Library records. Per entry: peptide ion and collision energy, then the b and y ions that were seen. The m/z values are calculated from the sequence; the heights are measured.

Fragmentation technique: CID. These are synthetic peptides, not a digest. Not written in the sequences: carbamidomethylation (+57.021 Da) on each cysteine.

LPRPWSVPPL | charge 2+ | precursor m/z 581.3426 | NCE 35
{"mz": 229.155, "i": 15} y2; {"mz": 326.207, "i": 90} y3; {"mz": 367.245, "i": 2} b3; {"mz": 418.742, "i": 1} b7^2; {"mz": 425.276, "i": 2} y4; {"mz": 467.269, "i": 14} b8^2
{"mz": 515.795, "i": 23} b9^2; {"mz": 524.801, "i": 4} y9^2; {"mz": 650.377, "i": 1} b5; {"mz": 737.409, "i": 2} b6; {"mz": 795.440, "i": 2} y7; {"mz": 836.478, "i": 100} b7
{"mz": 933.531, "i": 2} b8

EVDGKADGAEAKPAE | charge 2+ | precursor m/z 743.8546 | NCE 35
{"mz": 219.098, "i": 3} y2; {"mz": 229.118, "i": 4} b2; {"mz": 316.150, "i": 100} y3; {"mz": 358.167, "i": 3} b7^2; {"mz": 386.677, "i": 2} b8^2; {"mz": 401.167, "i": 5} b4
{"mz": 444.245, "i": 42} y4; {"mz": 515.282, "i": 69} y5; {"mz": 522.236, "i": 8} b11^2; {"mz": 529.262, "i": 6} b5; {"mz": 543.775, "i": 17} y11^2; {"mz": 572.286, "i": 77} y12^2
{"mz": 586.283, "i": 2} b12^2; {"mz": 600.299, "i": 8} b6; {"mz": 629.799, "i": 42} y13^2; {"mz": 634.810, "i": 5} b13^2; {"mz": 644.325, "i": 26} y6; {"mz": 670.328, "i": 65} b14^2
{"mz": 679.333, "i": 24} y14^2; {"mz": 715.362, "i": 60} y7; {"mz": 772.384, "i": 54} y8; {"mz": 843.384, "i": 16} b9; {"mz": 887.411, "i": 35} y9; {"mz": 958.448, "i": 79} y10
{"mz": 972.427, "i": 38} b10; {"mz": 1043.464, "i": 27} b11; {"mz": 1086.543, "i": 5} y11; {"mz": 1143.564, "i": 6} y12; {"mz": 1171.559, "i": 96} b12; {"mz": 1258.591, "i": 3} y13

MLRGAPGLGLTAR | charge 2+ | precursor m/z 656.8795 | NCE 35
{"mz": 245.132, "i": 4} b2; {"mz": 246.156, "i": 2} y2; {"mz": 313.676, "i": 1} b6^2; {"mz": 342.187, "i": 3} b7^2; {"mz": 344.211, "i": 1} y7^2; {"mz": 347.204, "i": 3} y3
{"mz": 392.737, "i": 2} y8^2; {"mz": 398.729, "i": 7} b8^2; {"mz": 401.233, "i": 23} b3; {"mz": 427.239, "i": 6} b9^2; {"mz": 428.256, "i": 4} y9^2; {"mz": 456.767, "i": 2} y10^2
{"mz": 458.254, "i": 7} b4; {"mz": 460.288, "i": 3} y4; {"mz": 483.781, "i": 5} b10^2; {"mz": 517.309, "i": 12} y5; {"mz": 529.292, "i": 23} b5; {"mz": 534.817, "i": 20} y11^2
{"mz": 569.824, "i": 4} b12^2; {"mz": 591.359, "i": 4} y12^2; {"mz": 626.344, "i": 12} b6; {"mz": 630.393, "i": 7} y6; {"mz": 683.366, "i": 6} b7; {"mz": 687.415, "i": 4} y7
{"mz": 784.468, "i": 100} y8; {"mz": 796.450, "i": 16} b8; {"mz": 853.471, "i": 16} b9; {"mz": 855.505, "i": 13} y9; {"mz": 912.526, "i": 81} y10; {"mz": 966.555, "i": 19} b10
{"mz": 1067.603, "i": 9} b11; {"mz": 1068.627, "i": 7} y11; {"mz": 1138.640, "i": 24} b12

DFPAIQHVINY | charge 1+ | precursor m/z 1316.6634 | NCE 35
{"mz": 431.193, "i": 1} b4; {"mz": 544.277, "i": 2} b5; {"mz": 645.336, "i": 15} y5; {"mz": 672.335, "i": 2} b6; {"mz": 773.394, "i": 5} y6; {"mz": 809.394, "i": 26} b7
{"mz": 886.478, "i": 5} y7; {"mz": 908.462, "i": 100} b8; {"mz": 957.515, "i": 2} y8; {"mz": 1021.547, "i": 73} b9; {"mz": 1054.568, "i": 32} y9; {"mz": 1135.589, "i": 47} b10
{"mz": 1201.636, "i": 53} y10

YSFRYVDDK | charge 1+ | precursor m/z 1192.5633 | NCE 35
{"mz": 554.272, "i": 3} b4; {"mz": 816.404, "i": 2} b6; {"mz": 931.431, "i": 79} b7; {"mz": 1029.500, "i": 1} y8; {"mz": 1046.458, "i": 100} b8

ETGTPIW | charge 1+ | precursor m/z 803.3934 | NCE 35
{"mz": 318.181, "i": 3} y2; {"mz": 389.167, "i": 2} b4; {"mz": 415.234, "i": 100} y3; {"mz": 516.282, "i": 3} y4; {"mz": 573.303, "i": 6} y5; {"mz": 599.304, "i": 37} b6
{"mz": 674.351, "i": 1} y6

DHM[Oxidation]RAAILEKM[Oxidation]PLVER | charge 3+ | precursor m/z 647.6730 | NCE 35
{"mz": 349.656, "i": 10} b6^2; {"mz": 380.705, "i": 14} y6^2; {"mz": 403.230, "i": 5} y3; {"mz": 406.198, "i": 10} b7^2; {"mz": 444.752, "i": 19} y7^2; {"mz": 462.740, "i": 14} b8^2
{"mz": 516.314, "i": 10} y4; {"mz": 527.261, "i": 29} b9^2; {"mz": 565.816, "i": 5} y9^2; {"mz": 591.308, "i": 24} b10^2; {"mz": 613.367, "i": 100} y5; {"mz": 664.826, "i": 14} b11^2
{"mz": 698.304, "i": 10} b6; {"mz": 760.402, "i": 48} y6; {"mz": 771.445, "i": 5} y13^2; {"mz": 811.388, "i": 19} b7; {"mz": 844.963, "i": 5} y14^2; {"mz": 883.950, "i": 10} b15^2
{"mz": 888.497, "i": 10} y7; {"mz": 924.472, "i": 14} b8; {"mz": 1017.540, "i": 5} y8; {"mz": 1053.515, "i": 19} b9; {"mz": 1181.609, "i": 14} b10

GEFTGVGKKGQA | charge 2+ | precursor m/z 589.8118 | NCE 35
{"mz": 187.071, "i": 6} b2; {"mz": 275.135, "i": 3} y3; {"mz": 334.140, "i": 11} b3; {"mz": 372.722, "i": 6} y8^2; {"mz": 403.230, "i": 22} y4; {"mz": 423.246, "i": 23} y9^2
{"mz": 435.187, "i": 12} b4; {"mz": 452.748, "i": 2} b9^2; {"mz": 481.259, "i": 2} b10^2; {"mz": 492.209, "i": 9} b5; {"mz": 496.780, "i": 100} y10^2; {"mz": 531.325, "i": 10} y5
{"mz": 545.288, "i": 25} b11^2; {"mz": 561.301, "i": 4} y11^2; {"mz": 648.299, "i": 2} b7; {"mz": 687.415, "i": 19} y7; {"mz": 744.436, "i": 47} y8; {"mz": 776.394, "i": 4} b8
{"mz": 845.484, "i": 17} y9; {"mz": 904.489, "i": 9} b9; {"mz": 961.510, "i": 4} b10; {"mz": 992.552, "i": 3} y10

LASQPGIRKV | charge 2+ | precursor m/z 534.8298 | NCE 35
{"mz": 185.128, "i": 10} b2; {"mz": 246.181, "i": 2} y2; {"mz": 272.160, "i": 4} b3; {"mz": 286.698, "i": 2} y5^2; {"mz": 335.224, "i": 7} y6^2; {"mz": 399.253, "i": 3} y7^2
{"mz": 400.219, "i": 8} b4; {"mz": 402.282, "i": 9} y3; {"mz": 442.769, "i": 25} y8^2; {"mz": 476.290, "i": 21} b9^2; {"mz": 478.288, "i": 11} y9^2; {"mz": 497.272, "i": 1} b5
{"mz": 515.366, "i": 3} y4; {"mz": 572.388, "i": 4} y5; {"mz": 667.377, "i": 1} b7; {"mz": 669.441, "i": 100} y6; {"mz": 797.499, "i": 4} y7; {"mz": 823.478, "i": 3} b8
{"mz": 884.531, "i": 8} y8